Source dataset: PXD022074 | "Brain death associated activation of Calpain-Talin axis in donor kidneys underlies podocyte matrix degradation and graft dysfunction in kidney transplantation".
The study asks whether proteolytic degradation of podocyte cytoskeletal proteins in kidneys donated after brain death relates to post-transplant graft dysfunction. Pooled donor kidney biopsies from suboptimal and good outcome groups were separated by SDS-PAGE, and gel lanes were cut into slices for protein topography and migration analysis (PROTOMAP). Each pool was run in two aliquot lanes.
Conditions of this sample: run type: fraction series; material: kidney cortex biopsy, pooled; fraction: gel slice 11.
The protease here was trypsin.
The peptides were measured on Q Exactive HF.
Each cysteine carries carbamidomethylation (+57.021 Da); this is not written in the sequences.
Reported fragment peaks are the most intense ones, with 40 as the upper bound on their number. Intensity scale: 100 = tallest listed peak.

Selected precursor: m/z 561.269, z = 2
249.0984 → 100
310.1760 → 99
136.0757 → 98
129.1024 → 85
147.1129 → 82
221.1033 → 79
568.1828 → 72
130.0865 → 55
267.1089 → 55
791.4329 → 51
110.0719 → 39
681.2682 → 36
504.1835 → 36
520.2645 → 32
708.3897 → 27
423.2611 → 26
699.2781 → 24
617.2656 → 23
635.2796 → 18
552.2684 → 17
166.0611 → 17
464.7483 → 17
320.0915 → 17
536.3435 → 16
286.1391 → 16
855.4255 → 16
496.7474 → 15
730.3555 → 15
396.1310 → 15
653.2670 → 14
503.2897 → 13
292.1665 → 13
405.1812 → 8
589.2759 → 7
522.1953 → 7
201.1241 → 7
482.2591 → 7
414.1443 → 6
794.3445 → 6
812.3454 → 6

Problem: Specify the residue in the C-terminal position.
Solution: Lysine [K].

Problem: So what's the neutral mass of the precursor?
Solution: M = (m/z − 1.00728) × 2 = 1120.523 Da.

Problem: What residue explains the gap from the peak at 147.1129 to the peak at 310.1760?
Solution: The gap comes to 163.0631. The residue that fits is tyrosine (Y), residue mass 163.0633.

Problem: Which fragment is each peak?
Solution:
147.1129,y1
310.1760,y2
423.2611,y3
536.3435,y4
708.3897,y6
855.4255,y7
496.7474,y8 2+
267.1089,b2
414.1443,b3
699.2781,b6
129.1024,y1-H2O
130.0865,y1-NH3
292.1665,y2-H2O
791.4329,y7-CH4SO
464.7483,y8-CH4SO 2+
249.0984,b2-H2O
396.1310,b3-H2O
522.1953,b5-CH4SO
568.1828,b5-H2O
635.2796,b6-CH4SO
681.2682,b6-H2O
794.3445,b7-H2O
552.2684,precursor-H2O 2+
286.1391,int. GDI
320.0915,int. M(+15.99)GD
110.0719,imm(H)
136.0757,imm(Y)

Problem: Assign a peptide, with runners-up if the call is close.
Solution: EHM(+15.99)GDILYK
Reliability: 99%

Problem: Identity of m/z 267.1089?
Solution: m/z 267.1089 = b2; the first 2 residues (EH), charge 1+.

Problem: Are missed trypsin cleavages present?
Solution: None.